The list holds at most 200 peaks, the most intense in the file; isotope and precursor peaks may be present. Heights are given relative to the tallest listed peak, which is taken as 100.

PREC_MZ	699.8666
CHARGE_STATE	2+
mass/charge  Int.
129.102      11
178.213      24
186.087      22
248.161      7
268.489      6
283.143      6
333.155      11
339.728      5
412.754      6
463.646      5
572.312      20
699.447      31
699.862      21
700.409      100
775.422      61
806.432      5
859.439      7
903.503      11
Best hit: ANFYKPITSETK (90%)
PTMs: none | Chemical formula: C64H99N15O20 | Calculated mass: 1397.7191 Da | Precursor error: -0.3 ppm | Intensity explained: 40% | Bond coverage: 5 of 11 | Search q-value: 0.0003 | Protein: Uncharacterized protein LOC113502899 isoform X1 (LOC113502899, A0A7E5WI57) | Position in protein: 552-563 | Neutral mass: 1397.719 Da | Order not fixed by the main ion series: A1-N2, P6-E10, T11-K12
Identified fragments:
248.16	y2+
775.42	y7+
903.50	y8+
186.09	b2+
333.16	b3+
129.10	y1-H2O+
699.86	p++

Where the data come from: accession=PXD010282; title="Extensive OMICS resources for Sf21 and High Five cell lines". Species in the dataset: Spodoptera frugiperda and Trichoplusia ni. Conditions of this sample: strain: High Five; material: cells; extract: tryptic peptides, high pH reversed-phase prefractionated; method: MaxQuant Andromeda peak list, HCD FTMS. Proteolytic enzyme: trypsin. Fragments with a clear isotope pattern were recalculated as singly charged ions.